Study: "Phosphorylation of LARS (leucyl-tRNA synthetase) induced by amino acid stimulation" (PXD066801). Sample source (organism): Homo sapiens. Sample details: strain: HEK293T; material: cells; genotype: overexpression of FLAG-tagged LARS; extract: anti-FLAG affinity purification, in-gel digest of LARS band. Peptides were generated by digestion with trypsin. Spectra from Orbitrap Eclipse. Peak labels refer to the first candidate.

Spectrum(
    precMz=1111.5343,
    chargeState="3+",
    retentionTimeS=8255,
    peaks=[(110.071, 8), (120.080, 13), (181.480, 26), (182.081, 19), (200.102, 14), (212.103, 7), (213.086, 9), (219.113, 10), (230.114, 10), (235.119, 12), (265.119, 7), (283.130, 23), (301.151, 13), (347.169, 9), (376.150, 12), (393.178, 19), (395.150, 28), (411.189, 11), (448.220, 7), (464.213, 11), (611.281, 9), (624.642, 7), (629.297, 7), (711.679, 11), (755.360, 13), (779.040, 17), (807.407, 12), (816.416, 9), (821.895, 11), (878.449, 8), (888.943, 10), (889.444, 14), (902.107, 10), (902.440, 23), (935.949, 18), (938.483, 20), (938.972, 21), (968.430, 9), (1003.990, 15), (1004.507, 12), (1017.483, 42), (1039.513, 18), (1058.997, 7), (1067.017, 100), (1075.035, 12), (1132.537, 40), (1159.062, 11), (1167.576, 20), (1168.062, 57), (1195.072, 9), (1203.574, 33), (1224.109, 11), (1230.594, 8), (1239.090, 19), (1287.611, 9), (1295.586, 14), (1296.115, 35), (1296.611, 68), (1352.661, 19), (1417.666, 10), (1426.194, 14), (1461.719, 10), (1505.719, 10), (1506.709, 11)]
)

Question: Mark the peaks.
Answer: y1 at 182.08 | y2 at 283.13 | y3 at 411.19 | y5 at 629.30 | b3 at 395.15 | b8 at 968.43 | b11 at 1295.59 | b13 at 1505.72 | b14 2+ at 821.90 | b16 2+ at 935.95 | b17 2+ at 1017.48 | b18 2+ at 1067.02 | b19 2+ at 1132.54 | b20 2+ at 1168.06 | b21 2+ at 1203.57 | b22 2+ at 1239.09 | b23 2+ at 1296.12 | b24 2+ at 1352.66 | b25 2+ at 1426.19 | b26 2+ at 1461.72 | y2-H2O at 265.12 | y3-H2O at 393.18 | y4-H2O at 464.21 | y5-H2O at 611.28 | b20-H2O 2+ at 1159.06 | b21-NH3 2+ at 1195.07 | b23-NH3 2+ at 1287.61 | b25-NH3 2+ at 1417.67 | int. AQ at 200.10 | int. NP at 212.10 | int. FA at 219.11 | int. QT at 230.11 | int. PH at 235.12 | int. AQT at 301.15 | int. FAQ at 347.17 | int. FAQT at 448.22 | Imm-H at 110.07 | Imm-F at 120.08 | b23 2+ M+1 at 1296.61 | b13 M+1 at 1506.71

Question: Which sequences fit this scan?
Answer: {"C[Carbamidomethyl]PHPLTFDVNNPLHLDYVMAAANLFAQTY": 0.99}

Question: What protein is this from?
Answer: Ubiquitin-like modifier-activating enzyme 1 (UBA1, P22314), residues 748 to 776.